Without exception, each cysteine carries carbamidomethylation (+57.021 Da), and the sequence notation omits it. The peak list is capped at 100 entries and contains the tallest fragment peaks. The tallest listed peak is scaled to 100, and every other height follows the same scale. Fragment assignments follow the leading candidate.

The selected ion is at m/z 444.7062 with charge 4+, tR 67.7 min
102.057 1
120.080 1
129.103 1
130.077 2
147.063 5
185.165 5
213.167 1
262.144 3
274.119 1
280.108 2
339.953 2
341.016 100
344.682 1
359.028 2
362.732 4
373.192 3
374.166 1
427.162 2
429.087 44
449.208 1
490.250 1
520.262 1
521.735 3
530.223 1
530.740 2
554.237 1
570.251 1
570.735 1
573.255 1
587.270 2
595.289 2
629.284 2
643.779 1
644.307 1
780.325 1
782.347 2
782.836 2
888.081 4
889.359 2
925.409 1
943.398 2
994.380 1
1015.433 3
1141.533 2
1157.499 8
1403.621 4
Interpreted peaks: 1157.499: y10, 185.165: a2, 1403.621: y12, 521.735: y9++, 373.192: b3, 262.144: y2, 782.347: y13++, 943.398: y8, 925.409: y8-H2O, 520.262: b4, 120.080: imm(F), 129.103: y1-H2O, 570.251: y10-H2O++, 570.735: y10-NH3++
Putative peptide: VICFVDVSTLNVEDK with a calcium ion in place of two protons (+37.947 Da) (unlocalised), probability 90%
Precursor neutral mass: 1774.796 Da

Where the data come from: Species in the dataset: Pan troglodytes and Pongo pygmaeus. Recorded for this sample: material: sperm cells. The peptides result from digestion with trypsin. Spectrometer: Orbitrap Fusion.